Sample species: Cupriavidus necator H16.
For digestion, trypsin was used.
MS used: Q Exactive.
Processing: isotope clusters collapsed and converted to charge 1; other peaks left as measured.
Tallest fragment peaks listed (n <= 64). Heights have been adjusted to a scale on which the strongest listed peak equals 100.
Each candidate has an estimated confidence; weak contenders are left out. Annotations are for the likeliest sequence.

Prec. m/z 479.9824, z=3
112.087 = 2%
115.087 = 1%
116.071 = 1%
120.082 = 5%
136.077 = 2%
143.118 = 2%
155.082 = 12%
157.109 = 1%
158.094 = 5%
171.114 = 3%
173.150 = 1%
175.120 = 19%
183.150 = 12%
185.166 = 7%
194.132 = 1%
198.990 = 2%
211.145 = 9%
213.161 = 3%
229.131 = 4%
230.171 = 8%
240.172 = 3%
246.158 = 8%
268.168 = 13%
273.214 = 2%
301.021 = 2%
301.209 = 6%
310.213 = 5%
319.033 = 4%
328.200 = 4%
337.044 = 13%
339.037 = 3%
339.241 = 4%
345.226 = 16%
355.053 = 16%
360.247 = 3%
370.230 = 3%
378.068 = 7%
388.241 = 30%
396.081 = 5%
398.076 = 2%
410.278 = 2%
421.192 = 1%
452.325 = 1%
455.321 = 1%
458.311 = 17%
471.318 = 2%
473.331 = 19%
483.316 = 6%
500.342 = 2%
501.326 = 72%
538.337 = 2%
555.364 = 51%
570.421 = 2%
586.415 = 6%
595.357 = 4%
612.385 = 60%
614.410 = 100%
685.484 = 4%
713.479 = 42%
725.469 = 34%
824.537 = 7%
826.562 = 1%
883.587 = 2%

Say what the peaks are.
614.41 → b(4)
501.33 → b(3)
612.39 → y(6)
555.36 → y(5)
713.48 → b(5)
725.47 → y(7)
388.24 → b(2)
473.33 → a(3)
175.12 → y(1)
458.31 → y(4)
345.23 → y(3)
268.17 → LGP internal
183.15 → PL-CO internal
155.08 → GP internal
211.15 → PL internal
230.17 → intact tag
246.16 → y(2)
824.54 → y(8)
185.17 → LV-CO internal
586.42 → a(4)
483.32 → b(3)-H2O
301.21 → b(1)
310.21 → PLV internal
158.09 → y(1)-NH3
229.13 → y(2)-NH3
685.48 → a(5)
328.20 → y(3)-NH3
595.36 → y(6)-NH3
171.11 → LG internal
213.16 → LV internal
360.25 → a(2)
370.23 → b(2)-H2O
273.21 → a(1)
883.59 → b(7)
538.34 → y(5)-NH3
112.09 → R-NH3 immonium
143.12 → LG-CO internal
157.11 → y(1)-H2O
826.56 → b(6)

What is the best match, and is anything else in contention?
[TMT6plex]-ASILVLGPLVAR
Assignment confidence: 99%

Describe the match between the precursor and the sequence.
m/z calculated: 479.9833. Resulting error: -1.9 ppm.

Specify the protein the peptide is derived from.
UDP-N-acetylglucosamine 1-carboxyvinyltransferase (murA, Q0K685), residues 93 to 104.